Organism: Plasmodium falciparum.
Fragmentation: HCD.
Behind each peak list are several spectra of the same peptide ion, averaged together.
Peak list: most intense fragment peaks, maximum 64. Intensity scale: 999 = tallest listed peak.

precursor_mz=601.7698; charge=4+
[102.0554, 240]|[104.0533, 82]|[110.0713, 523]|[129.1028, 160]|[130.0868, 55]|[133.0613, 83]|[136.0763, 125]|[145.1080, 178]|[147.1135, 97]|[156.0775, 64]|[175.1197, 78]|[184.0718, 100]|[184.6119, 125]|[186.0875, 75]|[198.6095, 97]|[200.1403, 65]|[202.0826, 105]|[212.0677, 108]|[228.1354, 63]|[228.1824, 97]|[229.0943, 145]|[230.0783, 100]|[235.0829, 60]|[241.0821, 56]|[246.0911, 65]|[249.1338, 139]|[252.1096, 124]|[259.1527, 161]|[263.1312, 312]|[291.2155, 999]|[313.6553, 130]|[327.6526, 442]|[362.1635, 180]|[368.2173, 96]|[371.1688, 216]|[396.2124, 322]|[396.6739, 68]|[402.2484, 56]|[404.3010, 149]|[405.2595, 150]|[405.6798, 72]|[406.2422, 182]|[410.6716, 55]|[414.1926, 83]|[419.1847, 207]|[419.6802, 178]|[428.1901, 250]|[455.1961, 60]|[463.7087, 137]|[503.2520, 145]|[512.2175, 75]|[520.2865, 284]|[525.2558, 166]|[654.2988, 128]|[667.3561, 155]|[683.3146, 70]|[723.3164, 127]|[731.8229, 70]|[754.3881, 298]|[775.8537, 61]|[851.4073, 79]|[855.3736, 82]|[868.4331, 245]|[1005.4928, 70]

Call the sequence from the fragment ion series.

The uncharged mass of the precursor at m/z 601.7698 (4+) is 2403.050 Da.

y series, C-terminal residue first, counted from water plus a proton (19.018):
y1 291.2155: +272.1977 = K(+144.10)
y2 406.2422: +115.0267 = D
y3 520.2865: +114.0443 = N
y4 667.3561: +147.0696 = F
y5 754.3881: +87.0320 = S
y6 868.4331: +114.0450 = N
y7 1005.4928: +137.0597 = H
From the last y ion to the whole peptide (MH+): 1398.56 = a stretch of undetermined residues

Reading from the N-terminal end, the b series starts at a proton (1.007):
b1 259.1527: +258.1454 = N with the terminal +144.10
b2 396.2124: +137.0597 = H
b3 525.2558: +129.0434 = E
b4 654.2988: +129.0430 = E
b6 855.3736: +201.0748 = possibly N + S

The complement of y 1005.4928 lies 544.20 from b 855.3736: a stretch of undetermined residues

That gives (itraq4)-NHEE{201.0748}{544.20}HNSFNDK(itraq4); these steps do not settle the rest.

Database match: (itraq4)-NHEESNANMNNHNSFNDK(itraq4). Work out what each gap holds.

SN weighs 201.075, for the gap of 201.0748.
ANMNN weighs 544.206, for the gap of 544.20.
Calculated mass 2403.050 Da; observed 2403.050 Da.

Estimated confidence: secure
Annotated peaks: 291.2155 (y1+) | 406.2422 (y2+) | 520.2865 (y3+) | 667.3561 (y4+) | 754.3881 (y5+) | 868.4331 (y6+) | 1005.4928 (y7+) | 503.2520 (y7++) | 259.1527 (b1+) | 396.2124 (b2+) | 198.6095 (b2++) | 525.2558 (b3+) | 263.1312 (b3++) | 654.2988 (b4+) | 327.6526 (b4++) | 371.1688 (b5++) | 855.3736 (b6+) | 428.1901 (b6++) | 463.7087 (b7++) | 851.4073 (y6-NH3+) | 723.3164 (b5-H2O+) | 362.1635 (b5-H2O++) | 419.1847 (b6-H2O++) | 419.6802 (b6-NH3++) | 455.1961 (b7-NH3++) | 512.2175 (b8-NH3++) | 368.2173 (a2+) | 184.0718 (int(SN-H2O)) | 186.0875 (int(NA)) | 202.0826 (int(SN)) | 229.0943 (int(NN)) | 230.0783 (int(ND)) | 246.0911 (int(NM)) | 252.1096 (int(NH)) | 102.0554 (imm. E) | 104.0533 (imm. M) | 110.0713 (imm. H) | 145.1080 (cleaved tag)